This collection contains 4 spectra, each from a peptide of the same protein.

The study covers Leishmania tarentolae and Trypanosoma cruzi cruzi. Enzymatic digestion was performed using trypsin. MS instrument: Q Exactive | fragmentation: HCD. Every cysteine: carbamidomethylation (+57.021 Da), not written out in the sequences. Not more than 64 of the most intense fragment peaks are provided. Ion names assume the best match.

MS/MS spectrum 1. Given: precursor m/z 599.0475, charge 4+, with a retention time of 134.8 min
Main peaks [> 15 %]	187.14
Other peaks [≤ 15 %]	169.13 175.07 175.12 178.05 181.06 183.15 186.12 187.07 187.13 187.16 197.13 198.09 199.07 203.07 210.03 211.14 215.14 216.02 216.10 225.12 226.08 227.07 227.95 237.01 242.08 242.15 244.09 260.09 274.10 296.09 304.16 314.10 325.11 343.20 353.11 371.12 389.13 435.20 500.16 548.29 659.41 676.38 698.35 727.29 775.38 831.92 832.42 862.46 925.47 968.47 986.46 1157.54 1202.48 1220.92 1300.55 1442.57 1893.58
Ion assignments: 175.12: y1, 304.16: y2, 435.20: y3, 548.29: y4, 676.38: y5, 862.46: y6, 775.38: y12^2+, 831.92: y13^2+, 968.47: y16^2+, 215.14: b2, 343.20: b3, 197.13: b2-H2O, 187.14: a2, 175.07: internal DS-CO, 187.07: internal GE, 203.07: internal DS, 216.10: internal QD-CO, 242.08: internal DSG-H2O, 242.15: internal LQ, 244.09: internal QD, 260.09: internal DSG, 274.10: internal SGE, 389.13: internal DSGE, 832.42: y13^2+ 13C
Best hit: TLQDSGELDMARDVWKIMER - confident

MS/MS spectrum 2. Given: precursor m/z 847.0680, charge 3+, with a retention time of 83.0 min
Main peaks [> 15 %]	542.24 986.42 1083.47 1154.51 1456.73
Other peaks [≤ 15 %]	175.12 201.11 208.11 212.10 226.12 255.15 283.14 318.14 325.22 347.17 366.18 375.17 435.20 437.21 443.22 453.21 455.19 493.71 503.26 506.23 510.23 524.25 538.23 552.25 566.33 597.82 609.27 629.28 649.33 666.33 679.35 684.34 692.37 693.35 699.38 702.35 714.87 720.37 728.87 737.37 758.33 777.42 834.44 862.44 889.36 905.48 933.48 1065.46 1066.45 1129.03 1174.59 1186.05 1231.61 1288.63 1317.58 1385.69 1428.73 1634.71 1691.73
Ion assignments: 175.12: y1, 443.22: y3, 629.28: y5, 758.33: y6, 889.36: y7, 986.42: y8, 493.71: y8^2+, 1083.47: y9, 542.24: y9^2+, 1154.51: y10, 1317.58: y11, 1634.71: y14, 1691.73: y15, 1129.03: y21^2+, 1186.05: y23^2+, 226.12: b3, 283.14: b4, 437.21: b6, 524.25: b7, 720.37: b9, 905.48: b11, 1385.69: b15, 693.35: b15^2+, 1456.73: b16, 728.87: b16^2+, 1065.46: y9-H2O, 1066.45: y9-NH3, 208.11: b3-H2O, 506.23: b7-H2O, 702.35: b9-H2O, 684.34: b15-H2O^2+, 255.15: a4, 692.37: a9, 1428.73: a16, 212.10: internal PGG, 318.14: internal PGY, 325.22: internal PVK, 366.18: internal PGGPG, 375.17: internal GPGY, 453.21: internal PGGPGS, 455.19: internal GYYA, 552.25: internal PGYYA, 566.33: internal PGSPVK
Best hit: APGGPGSPVKGPGYYAPPMEGEHMR - confident

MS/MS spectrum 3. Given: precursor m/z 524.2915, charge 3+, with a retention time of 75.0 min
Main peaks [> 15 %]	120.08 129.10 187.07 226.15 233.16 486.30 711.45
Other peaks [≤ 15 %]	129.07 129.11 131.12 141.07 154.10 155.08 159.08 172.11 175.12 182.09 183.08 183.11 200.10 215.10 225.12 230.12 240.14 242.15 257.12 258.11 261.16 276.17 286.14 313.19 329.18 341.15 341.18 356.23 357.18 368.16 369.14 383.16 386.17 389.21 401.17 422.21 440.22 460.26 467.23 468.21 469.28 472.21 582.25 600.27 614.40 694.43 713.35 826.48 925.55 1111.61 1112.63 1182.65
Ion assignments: 175.12: y1, 276.17: y2, 486.30: y4, 614.40: y5, 711.45: y6, 356.23: y6^2+, 826.48: y7, 925.55: y8, 1111.61: y10, 1182.65: y11, 261.16: b2, 460.26: b4, 469.28: y4-NH3, 694.43: y6-NH3, 233.16: a2, 129.07: internal AG, 159.08: internal GE-CO, 172.11: internal QA-CO, 187.07: internal GE, 200.10: internal QA, 215.10: internal VD, 226.15: internal PK, 242.15: internal LQ, 257.12: internal QAG, 258.11: internal AGE, 286.14: internal GEV, 313.19: internal LQA, 341.18: internal DPK, 357.18: internal AGEV, 386.17: internal QAGE, 401.17: internal GEVD, 120.08: immonium F, 129.11: immonium R
Best hit: FLQAGEVDPKPITR - confident

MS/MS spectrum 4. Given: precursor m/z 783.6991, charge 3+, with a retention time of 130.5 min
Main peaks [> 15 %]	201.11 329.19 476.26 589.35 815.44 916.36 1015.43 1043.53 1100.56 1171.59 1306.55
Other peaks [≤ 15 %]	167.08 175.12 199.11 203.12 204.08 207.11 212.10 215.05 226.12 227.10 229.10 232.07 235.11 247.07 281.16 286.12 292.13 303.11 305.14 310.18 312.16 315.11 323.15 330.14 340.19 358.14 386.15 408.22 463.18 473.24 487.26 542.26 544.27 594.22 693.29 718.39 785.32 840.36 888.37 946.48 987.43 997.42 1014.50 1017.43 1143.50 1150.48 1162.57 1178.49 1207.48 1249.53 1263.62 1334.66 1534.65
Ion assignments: 175.12: y1, 329.19: y3, 476.26: y4, 589.35: y5, 718.39: y6, 815.44: y7, 408.22: y7^2+, 946.48: y8, 1043.53: y9, 1100.56: y10, 1171.59: y11, 1334.66: y12, 323.15: b3, 785.32: b7, 916.36: b8, 1015.43: b9, 1178.49: b10, 1249.53: b11, 1306.55: b12, 1534.65: b14, 312.16: y3-NH3, 542.26: y10-NH3^2+, 305.14: b3-H2O, 997.42: b9-H2O, 888.37: a8, 987.43: a9, 199.11: internal PE-CO, 201.11: internal PM-CO, 226.12: internal AGP, 227.10: internal PE, 229.10: internal PM, 247.07: internal DM, 286.12: internal GPM, 292.13: internal YAG, 340.19: internal PEI, 358.14: internal MPE, 463.18: internal PSYD, 487.26: internal PEIF, 594.22: internal PSYDM, 693.29: internal PSYDMV
Best hit: GQHPSYDMVYAGPMPEIFPGR - confident

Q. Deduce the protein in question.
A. Uncharacterized protein (LtaPh_2409100, A0A640KI98, Leishmania tarentolae).

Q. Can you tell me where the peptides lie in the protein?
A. TLQDSGELDMARDVWKIMER (183-202), FLQAGEVDPKPITR (241-254), APGGPGSPVKGPGYYAPPMEGEHMR (709-733), GQHPSYDMVYAGPMPEIFPGR (765-785).

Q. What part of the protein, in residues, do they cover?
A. Covered residues: 80/811 (10%).